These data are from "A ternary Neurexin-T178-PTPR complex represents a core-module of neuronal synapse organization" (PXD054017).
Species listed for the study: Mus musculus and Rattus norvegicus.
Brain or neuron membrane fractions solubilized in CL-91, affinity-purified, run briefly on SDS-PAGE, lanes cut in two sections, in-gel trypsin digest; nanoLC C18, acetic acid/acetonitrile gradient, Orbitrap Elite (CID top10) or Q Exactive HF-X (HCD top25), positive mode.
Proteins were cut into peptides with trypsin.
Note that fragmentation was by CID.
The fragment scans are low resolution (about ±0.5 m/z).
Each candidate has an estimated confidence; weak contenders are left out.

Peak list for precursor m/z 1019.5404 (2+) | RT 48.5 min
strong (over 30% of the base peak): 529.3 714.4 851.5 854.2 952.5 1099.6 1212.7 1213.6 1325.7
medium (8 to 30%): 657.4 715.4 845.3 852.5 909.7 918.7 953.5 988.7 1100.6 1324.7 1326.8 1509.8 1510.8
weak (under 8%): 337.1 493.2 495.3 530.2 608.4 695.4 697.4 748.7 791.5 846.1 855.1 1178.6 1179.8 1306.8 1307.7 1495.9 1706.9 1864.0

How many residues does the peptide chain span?
18 residues in total.

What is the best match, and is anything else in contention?
TTEPNGLILFTHGKPQER [99%]

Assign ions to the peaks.
529.3 -> y4 | 530.2 -> y4 isotope | 657.4 -> y5 | 695.4 -> b7-H2O | 697.4 -> y6-NH3 | 714.4 -> y6 | 715.4 -> y6 isotope | 748.7 -> y13^2 | 851.5 -> y7 | 852.5 -> y7 isotope | 854.2 -> y15^2 | 909.7 -> y16-H2O^2 | 918.7 -> y16^2 | 952.5 -> y8 | 953.5 -> y8 isotope | 1099.6 -> y9 | 1100.6 -> y9 isotope | 1212.7 -> y10 | 1213.6 -> y10 isotope | 1306.8 -> b12-H2O | 1324.7 -> b12 | 1325.7 -> y11 | 1326.8 -> y11 isotope | 1495.9 -> y13 | 1509.8 -> b14 | 1510.8 -> b14 isotope | 1864.0 -> b17

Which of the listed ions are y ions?
y4, y5, y6, y7, y8, y9, y10, y11, y13, y15 and y16.